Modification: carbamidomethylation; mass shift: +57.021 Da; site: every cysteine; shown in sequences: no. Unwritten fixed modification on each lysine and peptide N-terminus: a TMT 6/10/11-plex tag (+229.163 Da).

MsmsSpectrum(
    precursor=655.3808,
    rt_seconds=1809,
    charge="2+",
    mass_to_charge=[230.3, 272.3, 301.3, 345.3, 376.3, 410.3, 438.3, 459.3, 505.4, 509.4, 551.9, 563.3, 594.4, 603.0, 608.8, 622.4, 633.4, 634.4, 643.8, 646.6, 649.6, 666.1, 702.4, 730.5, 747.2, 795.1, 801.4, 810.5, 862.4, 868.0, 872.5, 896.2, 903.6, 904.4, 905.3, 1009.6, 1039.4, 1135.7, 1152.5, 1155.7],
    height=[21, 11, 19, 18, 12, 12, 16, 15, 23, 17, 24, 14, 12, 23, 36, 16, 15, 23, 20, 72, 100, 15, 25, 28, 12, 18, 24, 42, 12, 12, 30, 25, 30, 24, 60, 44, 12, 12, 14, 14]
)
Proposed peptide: AHAVTQLANR (prob. 99%)
Mods: only the fixed ones
Formula: C53[13C]4H97N18[15N]O16
Error: +0.4 ppm
Backbone bonds with an ion: 5 of 9
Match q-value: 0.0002
Organism: Mus musculus
Precursor neutral mass: 1308.747 Da
Specificity: one end was not made by the enzyme
Identified fragments: 272.3 is y2-NH3 | 301.3 is b1 or y5 2+ | 410.3 is a2 | 438.3 is b2 | 505.4 is y9 2+ | 509.4 is b3 | 646.6 is parent-H2O 2+ | 702.4 is y6 | 801.4 is y7 | 872.5 is y8 | 1009.6 is y9 | 1135.7 is b9

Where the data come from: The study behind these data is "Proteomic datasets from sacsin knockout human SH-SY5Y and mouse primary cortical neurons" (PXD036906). organism=Mus musculus. Digest: trypsin. Fragmentation type: CID. Fragment m/z values are accurate only to about 0.5.